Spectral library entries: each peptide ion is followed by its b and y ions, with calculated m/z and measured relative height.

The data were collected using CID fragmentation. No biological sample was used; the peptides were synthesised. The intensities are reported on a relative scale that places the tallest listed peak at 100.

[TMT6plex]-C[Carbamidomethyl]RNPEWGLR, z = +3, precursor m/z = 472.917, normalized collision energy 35
173.116:1% <y3++>
175.119:22% <y1+>
266.156:2% <y4++>
273.655:53% <b2++>
288.203:3% <y2+>
330.676:57% <y5++>
345.224:21% <y3+>
379.202:21% <y6++>
390.201:11% <b1+>
436.225:5% <y7++>
443.724:69% <b5++>
514.275:9% <y8++>
531.304:96% <y4+>
536.763:17% <b6++>
546.302:6% <b2+>
565.274:77% <b7++>
621.816:100% <b8++>
660.346:14% <y5+>
757.399:47% <y6+>
871.442:11% <y7+>
886.440:2% <b5+>
1129.541:3% <b7+>

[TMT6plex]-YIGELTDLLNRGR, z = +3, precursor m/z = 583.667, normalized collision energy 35
175.119:2% <y1+>
232.140:2% <y2+>
251.646:1% <y4++>
308.188:1% <y5++>
364.730:100% <y6++>
393.234:7% <b1+>
422.243:4% <y7++>
502.284:7% <y4+>
506.318:9% <b2+>
529.309:33% <y9++>
563.339:11% <b3+>
615.369:3% <y5+>
622.341:5% <y11++>
678.883:11% <y12++>
692.382:26% <b4+>
728.453:3% <y6+>
759.430:4% <b11++>
787.941:9% <b12++>
805.466:7% <b5+>
906.513:2% <b6+>
1021.540:31% <b7+>
1134.624:1% <b8+>

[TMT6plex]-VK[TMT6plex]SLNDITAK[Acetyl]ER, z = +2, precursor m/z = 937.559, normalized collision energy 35
329.239:4% <b1+>
474.267:4% <y3+>
545.304:6% <y4+>
558.345:14% <b6++>
614.887:6% <b7++>
646.352:9% <y5+>
665.411:8% <b8++>
686.497:18% <b2+>
700.929:6% <b9++>
759.436:97% <y6+>
773.529:29% <b3+>
785.982:16% <b10++>
850.503:28% <b11++>
874.463:9% <y7+>
886.613:9% <b4+>
988.506:8% <y8+>
1000.656:10% <b5+>
1101.590:7% <y9+>
1115.682:100% <b6+>
1188.622:20% <y10+>
1228.767:9% <b7+>
1329.814:6% <b8+>
1400.851:8% <b9+>
1545.880:12% <y11+>
1570.957:3% <b10+>
1700.000:16% <b11+>

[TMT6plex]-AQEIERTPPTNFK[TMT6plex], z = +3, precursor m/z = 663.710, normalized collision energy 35
301.207:16% <b1+>
376.276:26% <y1+>
418.247:7% <y5++>
429.266:19% <b2+>
466.774:93% <y6++>
478.772:100% <b6++>
517.298:5% <y7++>
523.344:21% <y2+>
529.296:53% <b7++>
558.308:65% <b3+>
577.822:5% <b8++>
595.348:95% <y8++>
626.348:7% <b9++>
637.387:30% <y3+>
671.393:28% <b4+>
676.872:2% <b10++>
716.411:86% <y10++>
733.894:21% <b11++>
738.435:21% <y4+>
780.933:26% <y11++>
800.435:58% <b5+>
807.428:16% <b12++>
835.488:47% <y5+>
844.962:63% <y12++>
932.540:100% <y6+>
956.536:5% <b6+>
1033.588:30% <y7+>
1057.584:7% <b7+>

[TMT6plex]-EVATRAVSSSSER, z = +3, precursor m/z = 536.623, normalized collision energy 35
175.119:15% <y1+>
304.162:1% <y2+>
359.213:10% <b1+>
376.183:2% <y7++>
391.194:2% <y3+>
393.737:16% <b5++>
411.701:2% <y8++>
429.256:4% <b6++>
458.281:7% <b2+>
478.226:9% <y4+>
489.752:2% <y9++>
522.306:18% <b8++>
529.318:10% <b3+>
565.258:14% <y5+>
575.794:4% <y11++>
609.338:12% <b10++>
625.328:16% <y12++>
630.366:8% <b4+>
652.290:47% <y6+>
717.375:100% <b12++>
751.358:12% <y7+>
822.395:19% <y8+>

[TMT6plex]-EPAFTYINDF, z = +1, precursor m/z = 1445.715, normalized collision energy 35
456.266:3% <b2+>
527.303:10% <b3+>
671.304:1% <y5+>
674.371:19% <b4+>
772.351:4% <y6+>
775.419:22% <b5+>
919.420:1% <y7+>
938.482:44% <b6+>
990.457:1% <y8+>
1051.566:42% <b7+>
1087.510:23% <y9+>
1165.609:30% <b8+>
1280.636:100% <b9+>

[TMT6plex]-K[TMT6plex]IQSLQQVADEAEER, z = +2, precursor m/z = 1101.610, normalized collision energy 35
433.204:2% <y3+>
504.241:20% <y4+>
587.428:43% <b1+>
633.284:85% <y5+>
642.906:13% <b7++>
692.440:8% <b8++>
700.512:17% <b2+>
727.958:6% <b9++>
748.311:9% <y6+>
785.472:22% <b10++>
819.348:18% <y7+>
828.571:23% <b3+>
849.993:12% <b11++>
885.512:7% <b12++>
915.603:11% <b4+>
918.416:11% <y8+>
950.033:7% <b13++>
1014.554:10% <b14++>
1028.687:18% <b5+>
1046.475:9% <y9+>
1156.745:22% <b6+>
1174.533:11% <y10+>
1284.804:21% <b7+>
1287.618:9% <y11+>
1374.650:19% <y12+>
1383.872:25% <b8+>
1454.910:13% <b9+>
1502.708:15% <y13+>
1569.937:100% <b10+>
1615.792:29% <y14+>
1698.979:16% <b11+>
1770.016:3% <b12+>
1899.059:14% <b13+>

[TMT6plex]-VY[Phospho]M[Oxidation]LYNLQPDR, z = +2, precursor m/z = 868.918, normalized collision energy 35
290.146:2% <y2+>
329.239:23% <b1+>
387.199:100% <y3+>
515.257:40% <y4+>
572.268:15% <b2+>
628.341:36% <y5+>
704.802:2% <y10++>
719.304:7% <b3+>
742.384:54% <y6+>
832.388:24% <b4+>
905.448:26% <y7+>
995.451:39% <b5+>
1018.532:11% <y8+>
1109.494:36% <b6+>
1165.567:6% <y9+>
1222.578:55% <b7+>
1350.637:97% <b8+>
1408.597:20% <y10+>
1447.689:1% <b9+>
1562.716:48% <b10+>

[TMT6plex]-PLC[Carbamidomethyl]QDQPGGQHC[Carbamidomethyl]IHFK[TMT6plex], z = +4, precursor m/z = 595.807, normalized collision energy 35
376.276:2% <y1+>
387.247:2% <y4++>
438.231:1% <y9+++>
440.307:14% <b2+>
467.263:1% <y5++>
470.582:45% <y10+++>
513.268:4% <y11+++>
523.344:3% <y2+>
535.792:3% <y6++>
551.610:1% <y12+++>
600.338:8% <b3+>
619.961:1% <b14+++>
628.332:3% <y8++>
656.843:7% <y9++>
660.403:2% <y3+>
705.369:100% <y10++>
728.396:7% <b4+>
769.398:2% <y11++>
826.912:2% <y12++>
843.423:11% <b5+>
971.482:8% <b6+>

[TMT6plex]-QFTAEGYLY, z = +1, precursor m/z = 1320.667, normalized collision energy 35
505.297:8% <b2+>
606.345:13% <b3+>
677.382:16% <b4+>
806.425:45% <b5+>
863.446:32% <b6+>
1026.509:100% <b7+>
1139.593:100% <b8+>

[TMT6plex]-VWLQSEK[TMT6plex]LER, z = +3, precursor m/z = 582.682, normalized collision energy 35
175.119:6% <y1+>
304.162:2% <y2+>
329.239:12% <b1+>
387.755:18% <y4++>
417.246:2% <y3+>
452.277:1% <y5++>
495.793:5% <y6++>
515.318:11% <b2+>
559.822:4% <y7++>
616.364:9% <y8++>
628.402:13% <b3+>
665.400:19% <b7++>
709.404:54% <y9++>
721.942:23% <b8++>
756.461:6% <b4+>
774.503:3% <y4+>
786.464:100% <b9++>
843.493:2% <b5+>
972.535:6% <b6+>
990.578:3% <y6+>
1118.637:1% <y7+>
1417.800:1% <y9+>

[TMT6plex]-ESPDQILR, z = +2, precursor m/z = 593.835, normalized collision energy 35
175.119:5% <y1+>
288.203:2% <y2+>
359.213:15% <b1+>
401.287:2% <y3+>
446.245:16% <b2+>
529.346:96% <y4+>
644.373:1% <y5+>
658.325:100% <b4+>
741.425:12% <y6+>
786.383:26% <b5+>
828.457:21% <y7+>
899.467:22% <b6+>
1012.551:16% <b7+>

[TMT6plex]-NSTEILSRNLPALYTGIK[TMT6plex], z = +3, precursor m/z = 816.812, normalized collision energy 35
344.213:12% <b1+>
376.276:72% <y1+>
431.245:9% <b2+>
489.360:19% <y2+>
497.810:5% <y7++>
532.293:9% <b3+>
546.381:53% <y3+>
565.822:28% <b8++>
602.879:7% <y9++>
622.843:28% <b9++>
647.429:49% <y4+>
659.900:9% <y10++>
661.335:44% <b4+>
679.385:53% <b10++>
727.912:12% <b11++>
737.951:21% <y11++>
763.430:60% <b12++>
774.419:53% <b5+>
781.467:100% <y12++>
810.492:63% <y5+>
819.972:26% <b13++>
838.009:19% <y13++>
887.504:30% <b6+>
894.551:67% <y14++>
901.504:40% <b14++>
923.576:26% <y6+>
952.028:35% <b15++>
959.072:28% <y15++>
974.536:9% <b7+>
980.539:65% <b16++>
994.613:7% <y7+>
1009.596:21% <y16++>
1037.081:37% <b17++>
1053.112:49% <y17++>
1091.666:67% <y8+>
1130.637:7% <b8+>
1204.750:9% <y9+>
1244.680:5% <b9+>
1318.793:12% <y10+>
1357.764:19% <b10+>
1474.894:9% <y11+>
1802.001:2% <b14+>
1917.137:2% <y15+>

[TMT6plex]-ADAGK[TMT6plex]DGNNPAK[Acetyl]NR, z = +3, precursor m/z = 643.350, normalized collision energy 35
230.137:10% <y3++>
289.162:2% <y2+>
301.207:7% <b1+>
314.182:1% <y5++>
371.204:1% <y6++>
416.234:43% <b2+>
428.225:1% <y7++>
451.279:8% <b5++>
456.736:2% <y8++>
459.267:6% <y3+>
487.271:5% <b3+>
508.792:100% <b6++>
514.249:4% <y9++>
530.305:5% <y4+>
537.303:6% <b7++>
544.293:8% <b4+>
594.325:22% <b8++>
627.357:29% <y5+>
651.346:23% <b9++>
692.878:2% <y10++>
699.872:5% <b10++>
721.389:9% <y11++>
735.391:21% <b11++>
741.400:6% <y6+>
756.908:90% <y12++>
814.421:15% <y13++>
820.444:13% <b12++>
855.443:6% <y7+>
877.465:39% <b13++>
901.551:2% <b5+>
912.465:55% <y8+>
1016.578:3% <b6+>
1027.492:4% <y9+>
1301.685:1% <b9+>